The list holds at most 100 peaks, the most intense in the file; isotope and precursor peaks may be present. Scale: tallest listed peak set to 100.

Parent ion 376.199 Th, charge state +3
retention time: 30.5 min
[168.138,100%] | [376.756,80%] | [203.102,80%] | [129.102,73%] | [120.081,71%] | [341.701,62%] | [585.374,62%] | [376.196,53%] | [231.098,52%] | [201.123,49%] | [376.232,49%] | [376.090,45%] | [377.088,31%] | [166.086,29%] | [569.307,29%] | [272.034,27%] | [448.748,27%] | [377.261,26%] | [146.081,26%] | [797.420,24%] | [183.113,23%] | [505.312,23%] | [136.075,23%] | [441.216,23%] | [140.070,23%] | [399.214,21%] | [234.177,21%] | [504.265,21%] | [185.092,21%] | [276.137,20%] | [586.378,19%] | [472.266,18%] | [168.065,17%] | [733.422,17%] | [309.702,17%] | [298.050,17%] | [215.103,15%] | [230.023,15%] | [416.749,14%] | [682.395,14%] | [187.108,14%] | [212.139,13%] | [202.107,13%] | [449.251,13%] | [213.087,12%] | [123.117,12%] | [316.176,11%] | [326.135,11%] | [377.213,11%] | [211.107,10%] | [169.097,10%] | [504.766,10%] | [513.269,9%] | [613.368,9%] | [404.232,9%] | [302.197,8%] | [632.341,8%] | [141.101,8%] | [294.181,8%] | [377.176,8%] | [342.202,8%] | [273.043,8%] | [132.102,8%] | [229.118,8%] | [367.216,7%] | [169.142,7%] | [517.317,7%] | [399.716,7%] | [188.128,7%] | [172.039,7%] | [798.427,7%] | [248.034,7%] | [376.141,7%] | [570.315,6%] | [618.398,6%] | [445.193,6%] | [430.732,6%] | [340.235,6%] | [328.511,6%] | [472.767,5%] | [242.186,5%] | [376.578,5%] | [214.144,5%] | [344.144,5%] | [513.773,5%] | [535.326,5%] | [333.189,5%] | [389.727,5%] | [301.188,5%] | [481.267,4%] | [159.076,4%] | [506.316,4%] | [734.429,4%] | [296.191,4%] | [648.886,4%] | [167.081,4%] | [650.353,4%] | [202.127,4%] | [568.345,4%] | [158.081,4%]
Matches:
1) TEVDIKM(ox)KF (high, 99%)
Modifications: oxidation on M7; Monoisotopic mass: 1125.5740 Da; Explained intensity: 40%; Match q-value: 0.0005; From protein: Sterile alpha motif domain-containing protein 9-like (SAMD9L, Q8IVG5); Residues: 209-217; Taxon: Homo sapiens; Measured neutral mass: 1125.575 Da; Order not fixed by the main ion series: none
Assignments: y1 at 166.086 | y2 at 294.181 | y3 at 441.216 | y4 at 569.307 | y5 at 682.395 | y5²⁺ at 341.701 | y6 at 797.420 | y6²⁺ at 399.214 | y7²⁺ at 448.748 | y8²⁺ at 513.269 | b2 at 231.098 | b4 at 445.193 | y4-CH4SO at 505.312 | y5-CH4SO at 618.398 | y5-CH4SO²⁺ at 309.702 | y5-NH3²⁺ at 333.189 | y6-CH4SO at 733.422 | y6-CH4SO²⁺ at 367.216 | y7-CH4SO²⁺ at 416.749 | y8-H2O²⁺ at 504.265 | b2-H2O at 213.087 | a2 at 203.102 | parent³⁺ at 376.196 | internal-EVD-H2O at 326.135 | internal-EVD at 344.144 | internal-KM(ox)K at 404.232 | internal-IKM(ox)K at 517.317 | immonium F at 120.081 | y5²⁺ iso1 at 342.202 | y6²⁺ iso1 at 399.716 | y7²⁺ iso1 at 449.251 | y8-H2O²⁺ iso1 at 504.766 | y4-CH4SO iso1 at 506.316 | y8²⁺ iso1 at 513.773 | y4 iso1 at 570.315 | y6-CH4SO iso1 at 734.429 | y6 iso1 at 798.427

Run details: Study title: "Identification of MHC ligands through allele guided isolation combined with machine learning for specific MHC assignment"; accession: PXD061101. The sample is from Homo sapiens. Conditions of this sample: strain: LP-1; material: cell line MHC class I immunopeptides; extract: 35% acetonitrile C18 elution. A protease was not used on the sample before the peptides were measured. The fragmentation method was HCD, and the measurements were made on Q Exactive.